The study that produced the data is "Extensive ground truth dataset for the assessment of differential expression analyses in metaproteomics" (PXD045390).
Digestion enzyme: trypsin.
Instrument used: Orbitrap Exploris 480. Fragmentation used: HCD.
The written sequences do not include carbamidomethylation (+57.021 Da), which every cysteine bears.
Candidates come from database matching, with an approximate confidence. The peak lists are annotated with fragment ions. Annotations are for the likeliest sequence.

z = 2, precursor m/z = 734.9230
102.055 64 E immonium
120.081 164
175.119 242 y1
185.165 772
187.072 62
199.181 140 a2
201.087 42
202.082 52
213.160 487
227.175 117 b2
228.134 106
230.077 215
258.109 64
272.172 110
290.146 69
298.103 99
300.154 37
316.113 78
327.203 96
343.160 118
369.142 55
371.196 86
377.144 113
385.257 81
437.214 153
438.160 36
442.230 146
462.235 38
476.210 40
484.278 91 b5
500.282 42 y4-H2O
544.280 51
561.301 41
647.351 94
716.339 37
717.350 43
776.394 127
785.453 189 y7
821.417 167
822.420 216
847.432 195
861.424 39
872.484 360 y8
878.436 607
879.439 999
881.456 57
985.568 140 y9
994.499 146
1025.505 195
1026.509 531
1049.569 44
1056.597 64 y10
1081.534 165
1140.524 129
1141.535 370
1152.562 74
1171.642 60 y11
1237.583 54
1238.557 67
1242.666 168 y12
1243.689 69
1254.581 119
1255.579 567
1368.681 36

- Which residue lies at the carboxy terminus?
  Arginine (R).

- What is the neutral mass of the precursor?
  1467.831 Da. Working: subtract the proton mass 1.00728 from the m/z, then multiply by 2.

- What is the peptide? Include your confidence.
  1. ILADAISPVATELR | firm, 99%
Probable co-eluting peptide: VLNDFGSPSIFDR, charge 2, m/z 733.87; its peaks: b2 at 213.16, y2 at 290.15, b3 at 327.20, y3 at 437.21, b4 at 442.23, y7 at 821.42, y8 at 878.44, y9 at 1025.51, y11 at 1254.58